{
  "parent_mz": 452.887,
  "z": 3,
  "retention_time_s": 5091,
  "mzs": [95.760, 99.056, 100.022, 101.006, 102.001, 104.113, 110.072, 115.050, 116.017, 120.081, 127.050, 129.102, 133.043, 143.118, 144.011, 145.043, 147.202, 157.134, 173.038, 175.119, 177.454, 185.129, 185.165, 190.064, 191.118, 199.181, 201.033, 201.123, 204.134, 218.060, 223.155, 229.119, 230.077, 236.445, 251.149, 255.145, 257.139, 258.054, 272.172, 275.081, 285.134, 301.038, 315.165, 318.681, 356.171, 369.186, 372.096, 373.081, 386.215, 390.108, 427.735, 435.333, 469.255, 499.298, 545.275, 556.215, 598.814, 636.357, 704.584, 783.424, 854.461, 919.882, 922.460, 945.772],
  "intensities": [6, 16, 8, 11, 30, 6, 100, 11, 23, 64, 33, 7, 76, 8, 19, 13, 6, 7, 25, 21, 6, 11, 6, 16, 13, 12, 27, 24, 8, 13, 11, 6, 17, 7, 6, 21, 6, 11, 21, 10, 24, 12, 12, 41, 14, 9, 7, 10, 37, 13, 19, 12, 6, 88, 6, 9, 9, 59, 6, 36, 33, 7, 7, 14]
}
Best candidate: C[+57.0215]GGDIAFHLNPR (prob. 0.99)
Modified residues: carbamidomethylation on C1 | Formula: C58H89N19O17S | Backbone bonds with an ion: 11 of 11 | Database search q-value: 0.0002 | Measured neutral mass: 1355.639 Da | Order taken from the database: none
Peak identities: 110.07: imm. H | 115.05: internal GG | 120.08: imm. F | 133.04: a1 | 157.13: internal IA-CO | 175.12: y1 | 185.13: internal IA | 190.06: a2 | 201.12: internal DI-CO | 218.06: b2 | 223.16: internal HL-CO | 229.12: internal DI | 230.08: internal GGD | 251.15: internal HL | 255.15: y2-NH3 | 257.14: internal FH-CO | 272.17: y2 | 275.08: b3 | 285.13: internal FH | 318.68: y5^2+ | 356.17: internal AFH | 369.19: y3-NH3 | 372.10: b4-H2O | 386.22: y3 | 390.11: b4 | 427.74: y7^2+ | 469.26: internal IAFH | 499.30: y4 | 556.22: b6-H2O | 598.81: y11^2+ | 636.36: y5 | 783.42: y6 | 854.46: y7

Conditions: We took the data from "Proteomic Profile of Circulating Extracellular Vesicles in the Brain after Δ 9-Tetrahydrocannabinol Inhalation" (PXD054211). Sample origin: Rattus norvegicus. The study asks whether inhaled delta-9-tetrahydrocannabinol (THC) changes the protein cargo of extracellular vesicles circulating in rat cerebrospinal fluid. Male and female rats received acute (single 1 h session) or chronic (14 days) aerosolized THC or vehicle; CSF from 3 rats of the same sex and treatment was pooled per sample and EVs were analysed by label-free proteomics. Sample details: strain: Wistar; material: cerebrospinal fluid extracellular vesicles; extract: size-exclusion EV isolation, RIPA lysis, tryptic digest. Proteins were cut into peptides with trypsin. Instrument = Q Exactive HF-X.